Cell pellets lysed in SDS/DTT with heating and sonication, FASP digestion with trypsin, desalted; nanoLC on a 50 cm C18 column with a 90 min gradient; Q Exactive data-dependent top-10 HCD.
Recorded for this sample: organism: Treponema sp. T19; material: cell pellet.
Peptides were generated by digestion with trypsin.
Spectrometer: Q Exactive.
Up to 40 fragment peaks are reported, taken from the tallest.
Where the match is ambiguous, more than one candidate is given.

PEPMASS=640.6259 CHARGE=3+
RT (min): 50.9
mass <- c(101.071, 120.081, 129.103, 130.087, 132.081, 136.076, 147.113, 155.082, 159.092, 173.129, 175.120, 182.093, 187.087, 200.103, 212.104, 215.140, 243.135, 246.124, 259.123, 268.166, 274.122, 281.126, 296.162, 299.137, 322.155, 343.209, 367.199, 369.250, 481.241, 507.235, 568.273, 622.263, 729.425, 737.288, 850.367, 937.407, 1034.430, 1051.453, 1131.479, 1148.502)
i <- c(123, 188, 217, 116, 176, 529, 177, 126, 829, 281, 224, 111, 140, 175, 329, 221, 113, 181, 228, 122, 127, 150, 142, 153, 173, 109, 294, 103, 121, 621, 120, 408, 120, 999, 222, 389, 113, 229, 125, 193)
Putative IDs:
- QAIADSWPNSIDDTC(cam)AR - 99%
Mods: carbamidomethylation on C15 | Formula: C79H122N24O30S | Error: +4.1 ppm | Bonds covered: 9 of 16 | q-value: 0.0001 | Protein match: NAD-dependent epimerase/dehydratase domain-containing protein (HMPREF9195_00877, A0AA87NRU9) | Protein positions: 273-289 | Observed mass: 1918.856 Da | Stretches of unproven order: Q1-A2, I3-W7, T14-A16
Peak identities:
101.071: a1
159.092: imm. W
175.120: y1
182.093: b2-18
200.103: b2
212.104: PN internal
281.126: PNS-18 internal
296.162: b3-17
299.137: PNS internal
367.199: b4-17
481.241: b5-18
507.235: y4
568.273: b6-18
622.263: y5
737.288: y6
850.367: y7
937.407: y8
1034.430: y9-17
1051.453: y9
1131.479: y10-17
1148.502: y10